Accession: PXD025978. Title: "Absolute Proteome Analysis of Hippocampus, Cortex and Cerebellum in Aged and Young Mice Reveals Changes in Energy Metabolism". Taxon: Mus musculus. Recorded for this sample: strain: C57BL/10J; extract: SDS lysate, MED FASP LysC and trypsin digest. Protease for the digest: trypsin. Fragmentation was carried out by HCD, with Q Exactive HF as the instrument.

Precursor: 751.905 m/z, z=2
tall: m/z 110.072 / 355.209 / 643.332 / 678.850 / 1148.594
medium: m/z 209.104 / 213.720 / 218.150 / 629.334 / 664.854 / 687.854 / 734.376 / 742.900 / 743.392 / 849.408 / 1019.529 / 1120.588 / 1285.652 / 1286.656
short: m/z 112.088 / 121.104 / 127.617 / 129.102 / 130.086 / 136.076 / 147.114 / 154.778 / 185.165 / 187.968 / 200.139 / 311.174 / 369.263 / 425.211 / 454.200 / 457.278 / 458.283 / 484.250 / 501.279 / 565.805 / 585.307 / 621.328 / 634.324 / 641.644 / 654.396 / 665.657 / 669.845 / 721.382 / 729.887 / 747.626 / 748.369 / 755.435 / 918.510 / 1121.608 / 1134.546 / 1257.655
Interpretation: VIRDAVTYTEHAK
Estimated probability: 99%
Modifications: none
Formula: C66H107N19O21
Cleavages seen: 9 of 12
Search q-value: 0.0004
Precursor neutral mass: 1501.795 Da
Peptide ends: one end was not made by the enzyme
Residues the ladder does not order: V1-R3, A5-V6
Interpreted peaks:
147.114	y1
218.150	y2
355.209	y3
484.250	y4
585.307	y5
748.369	y6
849.408	y7
425.211	y7(2+)
1019.529	y9
1134.546	y10
369.263	b3
654.396	b6
755.435	b7
918.510	b8
1148.594	b10
1285.652	b11
643.332	b11(2+)
678.850	b12(2+)
129.102	y1-H2O
130.086	y1-NH3
200.139	y2-H2O
501.279	b9-H2O(2+)
565.805	b10-H2O(2+)
634.324	b11-H2O(2+)
669.845	b12-H2O(2+)
185.165	a2
1257.655	a11
742.900	prec-H2O(2+)
743.392	prec-NH3(2+)
209.104	internal HA
110.072	imm(H)
112.088	imm(R-NH3)
136.076	imm(Y)
1286.656	b11 M+1